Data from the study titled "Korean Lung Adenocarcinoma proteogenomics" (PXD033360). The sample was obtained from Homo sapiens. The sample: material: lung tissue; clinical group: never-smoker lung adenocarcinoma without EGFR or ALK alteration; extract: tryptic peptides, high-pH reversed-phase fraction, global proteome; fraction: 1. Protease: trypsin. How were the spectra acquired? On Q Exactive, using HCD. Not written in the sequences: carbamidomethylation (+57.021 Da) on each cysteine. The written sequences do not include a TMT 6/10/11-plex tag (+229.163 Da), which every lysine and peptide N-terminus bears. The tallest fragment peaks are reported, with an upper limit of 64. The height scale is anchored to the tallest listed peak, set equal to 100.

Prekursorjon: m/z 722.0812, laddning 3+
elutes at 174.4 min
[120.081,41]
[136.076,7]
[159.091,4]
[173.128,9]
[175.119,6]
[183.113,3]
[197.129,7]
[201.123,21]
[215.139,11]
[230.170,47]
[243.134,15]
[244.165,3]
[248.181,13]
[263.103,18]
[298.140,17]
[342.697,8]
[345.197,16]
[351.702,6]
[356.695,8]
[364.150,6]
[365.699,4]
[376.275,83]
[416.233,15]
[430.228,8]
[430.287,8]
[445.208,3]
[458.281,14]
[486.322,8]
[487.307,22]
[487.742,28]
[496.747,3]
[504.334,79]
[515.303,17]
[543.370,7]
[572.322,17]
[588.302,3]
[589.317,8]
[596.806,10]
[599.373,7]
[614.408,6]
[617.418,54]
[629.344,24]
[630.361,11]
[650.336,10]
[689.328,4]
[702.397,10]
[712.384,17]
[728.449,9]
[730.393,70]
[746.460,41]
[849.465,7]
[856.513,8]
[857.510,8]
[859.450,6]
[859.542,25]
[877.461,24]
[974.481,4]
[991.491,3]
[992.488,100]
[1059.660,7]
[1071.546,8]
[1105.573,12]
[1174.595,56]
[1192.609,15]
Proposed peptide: DLGGGTFDISILEIQK
Probability correct: 99%
Alternative assignments: none close
Mods: only the fixed ones
Matched intensity: 80%
Bond coverage: 15 of 15
From protein: Stress-70 protein, mitochondrial (HSPA9, P38646)
Protein's organism: Homo sapiens
Observed mass: 2163.222 Da
Peptide ends: one end was not made by the enzyme
Residues the ladder does not order: none
Ion assignments:
y1: 376.275
y2: 504.334
y3: 617.418
y4: 746.460
y5: 859.542
y7: 1059.660
b1: 345.197
b2: 458.281
b3: 515.303
b4: 572.322
b5: 629.344
b6: 730.393
b7: 877.461
b8: 992.488
b9: 1105.573
b10: 1192.609
y2-H2O: 486.322
y4-H2O: 728.449
b6-H2O: 712.384
b7-H2O: 859.450
b8-H2O: 974.481
b10-H2O: 1174.595
a2: 430.287
a3: 487.307
a6: 702.397
a7: 849.465
int. IS-CO: 173.128
int. IS-H2O: 183.113
int. IS: 201.123
int. LE-CO: 215.139
int. LE: 243.134
int. FD: 263.103
int. TFD: 364.150
imm F: 120.081
intact tag: 230.170